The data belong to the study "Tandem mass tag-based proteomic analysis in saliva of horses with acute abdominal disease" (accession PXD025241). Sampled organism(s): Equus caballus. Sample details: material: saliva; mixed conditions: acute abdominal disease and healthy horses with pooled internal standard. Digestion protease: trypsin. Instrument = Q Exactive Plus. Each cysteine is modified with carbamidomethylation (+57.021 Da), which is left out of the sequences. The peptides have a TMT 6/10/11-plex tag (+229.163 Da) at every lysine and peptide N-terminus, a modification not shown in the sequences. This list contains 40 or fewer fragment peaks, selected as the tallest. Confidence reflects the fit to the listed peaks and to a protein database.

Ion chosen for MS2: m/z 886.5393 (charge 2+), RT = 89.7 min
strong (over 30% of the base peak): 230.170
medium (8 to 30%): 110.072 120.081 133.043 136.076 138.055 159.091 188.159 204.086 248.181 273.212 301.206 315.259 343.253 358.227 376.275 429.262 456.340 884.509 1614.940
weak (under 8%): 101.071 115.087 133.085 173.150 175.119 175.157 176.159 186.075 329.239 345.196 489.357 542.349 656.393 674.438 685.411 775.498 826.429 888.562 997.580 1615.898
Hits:
* AGALNLDITGQLK | 0.99
Modifications: only the fixed ones; Chemical formula: C73[13C]8H140N18[15N]2O23; Calculated monoisotopic mass: 1771.0609 Da; Error: +1.8 ppm; Share of listed intensity explained: 47%; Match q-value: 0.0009; Organism: Equus caballus; Measured neutral mass: 1771.064 Da; Order not fixed by the main ion series: L6-D7, G10-Q11
Fragment ions:
| m/z | ion |
|---|---|
| 230.17 | intact tag |
| 376.28 | y1+ |
| 884.51 | b7+ |
| 429.26 | b3+ |
| 301.21 | b1+ |
| 358.23 | b2+ |
| 273.21 | a1+ |
| 888.56 | y6+ |
| 656.39 | b5+ |
| 674.44 | y4+ |
| 489.36 | y2+ |
| 775.50 | y5+ |
| 997.58 | b8+ |
| 542.35 | b4+ |
| 101.07 | imm. Q |